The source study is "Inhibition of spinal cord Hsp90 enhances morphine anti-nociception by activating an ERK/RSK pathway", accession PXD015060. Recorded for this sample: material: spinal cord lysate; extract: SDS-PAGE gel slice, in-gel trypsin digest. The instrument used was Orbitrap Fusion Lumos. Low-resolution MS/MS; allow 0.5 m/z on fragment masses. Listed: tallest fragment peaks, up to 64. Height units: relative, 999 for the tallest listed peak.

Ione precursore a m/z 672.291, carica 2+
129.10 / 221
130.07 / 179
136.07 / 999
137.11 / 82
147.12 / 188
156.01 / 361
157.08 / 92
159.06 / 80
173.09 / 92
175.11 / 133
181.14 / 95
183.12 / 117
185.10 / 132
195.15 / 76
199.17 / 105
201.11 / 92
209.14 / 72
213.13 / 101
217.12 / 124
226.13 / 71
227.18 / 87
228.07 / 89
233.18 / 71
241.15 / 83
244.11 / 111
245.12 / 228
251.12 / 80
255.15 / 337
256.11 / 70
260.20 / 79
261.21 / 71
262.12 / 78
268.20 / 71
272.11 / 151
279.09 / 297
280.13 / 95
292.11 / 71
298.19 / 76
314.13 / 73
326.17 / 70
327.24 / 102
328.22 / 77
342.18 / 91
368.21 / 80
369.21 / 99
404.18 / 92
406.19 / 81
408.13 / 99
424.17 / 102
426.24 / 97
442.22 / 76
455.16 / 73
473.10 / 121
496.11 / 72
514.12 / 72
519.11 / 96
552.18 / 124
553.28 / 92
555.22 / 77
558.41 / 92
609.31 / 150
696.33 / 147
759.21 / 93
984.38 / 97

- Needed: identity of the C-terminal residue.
  H (histidine).

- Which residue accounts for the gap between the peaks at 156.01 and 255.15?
  A residue mass of 99.07, that of valine (V), matches the observed gap of 99.14.

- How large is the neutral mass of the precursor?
  Subtract 1.00728 from the m/z and multiply the result by 2: 1342.567 Da.

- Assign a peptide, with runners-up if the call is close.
  (-17.03)-QEYDESGPSIVH (0.99)

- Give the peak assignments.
  y1 +H at 156.01, y2 +V at 255.15, y3 +I at 368.21, y4 +S at 455.16, y6 +GP at 609.31, y7 +S at 696.33, b2 +(-17.03)-QE at 241.15, b3 +Y at 404.18, b4 +D at 519.11, a2 at 213.13, y5 or y10^2 at 552.18, imm(Y) at 136.07

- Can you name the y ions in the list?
  y1, y2, y3, y4, y6 and y7.

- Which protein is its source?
  Actin, cytoplasmic 2 (Actg1, P63260), residues 360 to 371; the same sequence is also encoded elsewhere (other genes: 1).

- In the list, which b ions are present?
  b2, b3 and b4.